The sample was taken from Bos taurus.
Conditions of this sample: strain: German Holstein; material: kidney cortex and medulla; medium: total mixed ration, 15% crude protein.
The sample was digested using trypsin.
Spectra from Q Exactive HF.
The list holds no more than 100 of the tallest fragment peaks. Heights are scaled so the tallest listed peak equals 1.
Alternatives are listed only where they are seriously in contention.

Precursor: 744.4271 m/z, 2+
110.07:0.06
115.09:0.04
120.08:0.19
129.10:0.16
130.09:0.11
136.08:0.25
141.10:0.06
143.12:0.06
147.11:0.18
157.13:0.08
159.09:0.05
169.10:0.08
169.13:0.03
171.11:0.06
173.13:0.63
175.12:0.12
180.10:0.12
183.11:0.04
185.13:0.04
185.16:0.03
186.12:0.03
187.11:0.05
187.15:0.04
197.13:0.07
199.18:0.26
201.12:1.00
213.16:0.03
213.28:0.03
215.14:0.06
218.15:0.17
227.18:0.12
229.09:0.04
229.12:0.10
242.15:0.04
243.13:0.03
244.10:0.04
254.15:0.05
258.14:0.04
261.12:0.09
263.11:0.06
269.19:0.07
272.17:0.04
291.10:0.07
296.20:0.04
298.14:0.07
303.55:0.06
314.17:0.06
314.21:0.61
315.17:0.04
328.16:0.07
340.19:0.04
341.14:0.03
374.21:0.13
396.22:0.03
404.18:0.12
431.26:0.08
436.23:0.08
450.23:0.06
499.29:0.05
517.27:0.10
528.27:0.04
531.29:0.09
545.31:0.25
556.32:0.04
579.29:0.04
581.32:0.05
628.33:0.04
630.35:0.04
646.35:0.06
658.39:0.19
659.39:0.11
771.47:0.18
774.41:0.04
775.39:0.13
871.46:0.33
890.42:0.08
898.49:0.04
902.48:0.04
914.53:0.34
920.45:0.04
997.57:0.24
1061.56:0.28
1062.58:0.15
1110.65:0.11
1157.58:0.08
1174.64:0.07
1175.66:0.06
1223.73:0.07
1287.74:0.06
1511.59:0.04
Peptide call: TVLIM(+15.99)E(+14.02)LINNVAK
Certainty: 0.90
Could also be: nothing close
Precursor mass error: -2.2 ppm; Bonds covered: 10 of 12; Precursor neutral mass: 1486.840 Da
Peak identities:
  129.10 y1-18
  130.09 y1-17
  143.12 int. VA-28
  147.11 y1
  171.11 int. VA
  173.13 a2
  183.11 b2-18
  185.16 int. VL-28
  199.18 int. LI-28
  201.12 b2
  213.16 int. VL
  218.15 y2
  227.18 int. LI
  229.09 int. NN
  261.12 int. IM(+15.99)
  263.11 int. M(+15.99)E(+14.02)-28
  291.10 int. M(+15.99)E(+14.02)
  296.20 b3-18
  314.21 b3
  328.16 int. NNV
  374.21 int. LIM(+15.99)
  404.18 int. IM(+15.99)E(+14.02)
  431.26 y4
  499.29 y9-64^2
  517.27 int. LIM(+15.99)E(+14.02)
  528.27 y5-17
  531.29 y9^2
  545.31 y5
  556.32 b5-18
  658.39 y6
  771.47 y7
  914.53 y8
  997.57 y9-64
  1061.56 y9
  1110.65 y10-64
  1174.64 y10
  1223.73 y11-64
  1287.74 y11